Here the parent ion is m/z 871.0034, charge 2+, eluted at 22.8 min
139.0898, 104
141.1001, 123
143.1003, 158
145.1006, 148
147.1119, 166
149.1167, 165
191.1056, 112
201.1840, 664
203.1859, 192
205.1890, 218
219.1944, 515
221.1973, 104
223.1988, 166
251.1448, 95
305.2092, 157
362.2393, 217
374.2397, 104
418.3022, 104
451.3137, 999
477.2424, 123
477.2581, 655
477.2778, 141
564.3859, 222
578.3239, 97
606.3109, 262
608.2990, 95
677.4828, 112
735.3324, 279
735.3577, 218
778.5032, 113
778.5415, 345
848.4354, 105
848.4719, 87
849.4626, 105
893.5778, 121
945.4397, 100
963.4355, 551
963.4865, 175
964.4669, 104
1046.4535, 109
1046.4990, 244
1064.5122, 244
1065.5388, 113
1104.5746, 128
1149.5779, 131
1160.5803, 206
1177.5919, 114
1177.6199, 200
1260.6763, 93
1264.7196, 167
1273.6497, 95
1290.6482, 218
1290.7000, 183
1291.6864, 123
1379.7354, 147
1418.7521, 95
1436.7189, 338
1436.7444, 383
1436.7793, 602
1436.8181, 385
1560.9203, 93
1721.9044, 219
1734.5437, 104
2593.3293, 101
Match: [+304.2054]-GDEELDTLIK[+304.2054] [very strong]
Molecular formula: C62[13C]14H129N17[15N]2O26; Theoretical neutral mass: 1739.9767 Da; Cleavages seen: 9 of 9; Observed mass: 1739.992 Da
Peak assignments:
139.0898, 104 (?)
141.1001, 123 (?)
143.1003, 158 (?)
145.1006, 148 (?)
147.1119, 166 (?)
149.1167, 165 (?)
191.1056, 112 (?)
201.1840, 664 (?)
203.1859, 192 (?)
205.1890, 218 (?)
219.1944, 515 (?)
221.1973, 104 (?)
223.1988, 166 (?)
251.1448, 95 (?)
305.2092, 157 (?)
362.2393, 217 (b1)
374.2397, 104 (?)
418.3022, 104 (?)
451.3137, 999 (y1)
477.2424, 123 (?)
477.2581, 655 (b2)
477.2778, 141 (?)
564.3859, 222 (?)
578.3239, 97 (?)
606.3109, 262 (b3)
608.2990, 95 (?)
677.4828, 112 (y3)
735.3324, 279 (?)
735.3577, 218 (b4)
778.5032, 113 (?)
778.5415, 345 (y4)
848.4354, 105 (b5)
848.4719, 87 (?)
849.4626, 105 (?)
893.5778, 121 (y5)
945.4397, 100 (b6-H2O)
963.4355, 551 (?)
963.4865, 175 (?)
964.4669, 104 (?)
1046.4535, 109 (?)
1046.4990, 244 (b7-H2O)
1064.5122, 244 (b7)
1065.5388, 113 (?)
1104.5746, 128 (?)
1149.5779, 131 (?)
1160.5803, 206 (?)
1177.5919, 114 (b8)
1177.6199, 200 (?)
1260.6763, 93 (?)
1264.7196, 167 (y8)
1273.6497, 95 (?)
1290.6482, 218 (b9)
1290.7000, 183 (?)
1291.6864, 123 (?)
1379.7354, 147 (y9)
1418.7521, 95 (?)
1436.7189, 338 (?)
1436.7444, 383 (?)
1436.7793, 602 (?)
1436.8181, 385 (?)
1560.9203, 93 (?)
1721.9044, 219 (?)
1734.5437, 104 (?)
2593.3293, 101 (?)

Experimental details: Derived from Arachis hypogaea. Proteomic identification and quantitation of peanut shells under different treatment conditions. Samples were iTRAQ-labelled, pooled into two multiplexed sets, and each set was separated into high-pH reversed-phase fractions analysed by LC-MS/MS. Sample conditions: run type: fraction series; material: shell; extract: high-pH reversed-phase peptide fraction; itraq channels: mixed treatment conditions. Proteins were proteolysed with trypsin. Spectra were acquired on TripleTOF 5600.